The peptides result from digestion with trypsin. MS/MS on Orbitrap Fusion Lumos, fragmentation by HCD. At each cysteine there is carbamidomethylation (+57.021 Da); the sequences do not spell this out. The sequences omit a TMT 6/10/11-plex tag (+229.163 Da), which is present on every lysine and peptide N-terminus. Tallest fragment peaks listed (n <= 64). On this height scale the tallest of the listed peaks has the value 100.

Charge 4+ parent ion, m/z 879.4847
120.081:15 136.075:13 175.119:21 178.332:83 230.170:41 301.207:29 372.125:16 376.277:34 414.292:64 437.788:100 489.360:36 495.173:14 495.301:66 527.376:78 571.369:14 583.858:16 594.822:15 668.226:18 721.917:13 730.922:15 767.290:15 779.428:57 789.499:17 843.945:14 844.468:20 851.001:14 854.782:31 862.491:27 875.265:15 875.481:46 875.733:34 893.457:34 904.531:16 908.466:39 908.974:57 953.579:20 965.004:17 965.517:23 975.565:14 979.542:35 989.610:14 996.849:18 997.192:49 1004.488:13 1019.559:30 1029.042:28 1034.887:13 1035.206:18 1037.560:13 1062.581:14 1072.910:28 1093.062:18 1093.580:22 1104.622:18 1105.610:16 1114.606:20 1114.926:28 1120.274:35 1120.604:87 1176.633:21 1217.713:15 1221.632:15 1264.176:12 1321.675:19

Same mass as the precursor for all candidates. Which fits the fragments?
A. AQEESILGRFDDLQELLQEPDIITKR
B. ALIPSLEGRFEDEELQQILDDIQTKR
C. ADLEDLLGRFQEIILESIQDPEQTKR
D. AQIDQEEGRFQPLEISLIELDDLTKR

Candidate B, ALIPSLEGRFEDEELQQILDDIQTKR.

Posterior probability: 0.99
Assignments: 120.081: Imm-F; 175.119: y1; 230.170: tag ion; 301.207: b1; 414.292: b2; 437.788: y5^2+; 495.301: y6^2+; 527.376: b3; 583.858: b9^2+; 721.917: b11^2+; 779.428: b12^2+; 843.945: b13^2+; 854.782: y19^3+; 908.466: b14^2+; 908.974: b14^2+ isotope; 953.579: b7; 965.004: b15^2+; 979.542: y14^2+; 996.849: y23^3+; 997.192: y23^3+ isotope; 1029.042: b16^2+; 1093.062: b17^2+; 1104.622: y7; 1217.713: y8